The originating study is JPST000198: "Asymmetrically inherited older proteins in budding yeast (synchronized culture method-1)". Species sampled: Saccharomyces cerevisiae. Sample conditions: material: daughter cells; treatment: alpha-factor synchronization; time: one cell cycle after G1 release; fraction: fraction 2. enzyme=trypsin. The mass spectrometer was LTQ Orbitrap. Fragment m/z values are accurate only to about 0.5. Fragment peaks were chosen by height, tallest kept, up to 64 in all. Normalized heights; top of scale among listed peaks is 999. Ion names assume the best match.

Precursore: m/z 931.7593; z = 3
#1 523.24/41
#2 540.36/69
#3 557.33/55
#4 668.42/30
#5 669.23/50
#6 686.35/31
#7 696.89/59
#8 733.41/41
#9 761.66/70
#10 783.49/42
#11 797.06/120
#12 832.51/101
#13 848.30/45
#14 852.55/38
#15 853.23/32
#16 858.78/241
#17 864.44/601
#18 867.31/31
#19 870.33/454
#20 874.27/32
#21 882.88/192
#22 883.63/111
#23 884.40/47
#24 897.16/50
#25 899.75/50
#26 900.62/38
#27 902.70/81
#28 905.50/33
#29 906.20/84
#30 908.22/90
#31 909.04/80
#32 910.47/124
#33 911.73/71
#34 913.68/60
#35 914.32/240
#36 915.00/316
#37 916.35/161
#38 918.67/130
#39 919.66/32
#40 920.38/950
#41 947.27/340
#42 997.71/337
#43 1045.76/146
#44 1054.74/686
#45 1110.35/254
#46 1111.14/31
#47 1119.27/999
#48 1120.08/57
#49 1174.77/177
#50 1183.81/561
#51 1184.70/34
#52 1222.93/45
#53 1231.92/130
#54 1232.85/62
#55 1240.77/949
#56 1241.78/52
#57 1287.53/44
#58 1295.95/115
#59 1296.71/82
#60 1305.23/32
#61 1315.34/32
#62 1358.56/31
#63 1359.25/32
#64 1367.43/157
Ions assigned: 733.41 y6 | 848.30 y7 | 696.89 y12²⁺ | 761.66 y13²⁺ | 797.06 y14²⁺ | 832.51 y15²⁺ | 882.88 y16²⁺ | 918.67 y17²⁺ | 997.71 y19²⁺ | 1054.74 y20²⁺ | 1119.27 y21²⁺ | 1183.81 y22²⁺ | 1240.77 y23²⁺ | 870.33 y24³⁺ | 908.22 y25³⁺ | 557.33 b5 | 686.35 b6 | 1045.76 y20-H2O²⁺ | 1174.77 y22-H2O²⁺ | 669.23 b6-NH3 | 915.00 b18-H2O²⁺ | 947.27 y8 or y18²⁺
Proposed peptides: {"ANQNEENTGATAAETSEKVDQTEVEK": 0.99}
Mods: none
Calculated mass: 2792.2584 Da
Precursor error: -0.8 ppm
Intensity explained: 57%
Bond coverage: 15 of 25
Protein's organism: Saccharomyces cerevisiae
Precursor neutral mass: 2792.256 Da